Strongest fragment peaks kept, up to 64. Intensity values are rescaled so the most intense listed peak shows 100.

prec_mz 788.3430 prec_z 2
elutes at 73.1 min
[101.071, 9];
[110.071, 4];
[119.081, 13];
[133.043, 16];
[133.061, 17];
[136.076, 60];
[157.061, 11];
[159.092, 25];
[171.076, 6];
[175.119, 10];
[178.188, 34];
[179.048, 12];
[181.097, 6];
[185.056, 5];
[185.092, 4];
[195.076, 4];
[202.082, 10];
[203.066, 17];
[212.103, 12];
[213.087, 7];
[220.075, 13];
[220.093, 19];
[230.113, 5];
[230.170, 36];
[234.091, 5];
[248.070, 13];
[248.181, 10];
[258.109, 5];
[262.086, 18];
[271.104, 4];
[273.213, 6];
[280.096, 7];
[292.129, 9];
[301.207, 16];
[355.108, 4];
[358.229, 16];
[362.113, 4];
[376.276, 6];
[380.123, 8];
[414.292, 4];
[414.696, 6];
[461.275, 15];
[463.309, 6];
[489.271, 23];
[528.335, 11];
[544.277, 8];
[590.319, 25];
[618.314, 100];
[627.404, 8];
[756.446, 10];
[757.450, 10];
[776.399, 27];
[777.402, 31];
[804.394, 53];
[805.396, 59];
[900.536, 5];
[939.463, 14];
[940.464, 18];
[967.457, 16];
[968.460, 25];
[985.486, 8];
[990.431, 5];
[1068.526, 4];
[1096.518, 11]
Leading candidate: [TMT6plex]-AGMEWYQTC[Carbamidomethyl]SN
Probability correct: 99%
Could also be: none found
Chemical formula: C64[13C]4H99N16[15N]O22S2
Calculated monoisotopic mass: 1574.6697 Da
Mass error: +1.1 ppm
Explained intensity: 61%
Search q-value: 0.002
Source protein: Dermatopontin (DPT, Q07507)
Residues: 98-108
Precursor neutral mass: 1574.671 Da
Peptide ends: one end was not made by the enzyme
Order taken from the database: Q7-T8
Marked peaks: imm(Q) at 101.071 | imm(C(cam)) at 133.043 | y1 at 133.061 | imm(Y) at 136.076 | imm(W) at 159.092 | y2-H2O at 202.082 | y2-NH3 at 203.066 | int. QT-H2O at 212.103 | int. C[Carbamidomethyl]S-CO at 220.075 | y2 at 220.093 | int. QT at 230.113 | intact tag at 230.170 | int. TC[Carbamidomethyl]-CO at 234.091 | int. C[Carbamidomethyl]S at 248.070 | int. TC[Carbamidomethyl] at 262.086 | a1 at 273.213 | int. YQ at 292.129 | b1 at 301.207 | b2 at 358.229 | y3-H2O at 362.113 | y3 at 380.123 | a3 at 461.275 | b3 at 489.271 | a4 at 590.319 | b4 at 618.314 | a5 at 776.399 | b5 at 804.394 | a6 at 939.463 | b6 at 967.457

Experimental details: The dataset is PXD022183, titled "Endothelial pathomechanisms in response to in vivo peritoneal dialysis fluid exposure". The sample was taken from Homo sapiens. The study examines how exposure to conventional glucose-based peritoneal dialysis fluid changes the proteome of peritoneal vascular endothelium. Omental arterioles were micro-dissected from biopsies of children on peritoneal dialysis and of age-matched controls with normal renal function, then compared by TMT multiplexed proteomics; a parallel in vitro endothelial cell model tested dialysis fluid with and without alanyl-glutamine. Proteolysis was carried out with trypsin. Data were collected with HCD fragmentation on Q Exactive.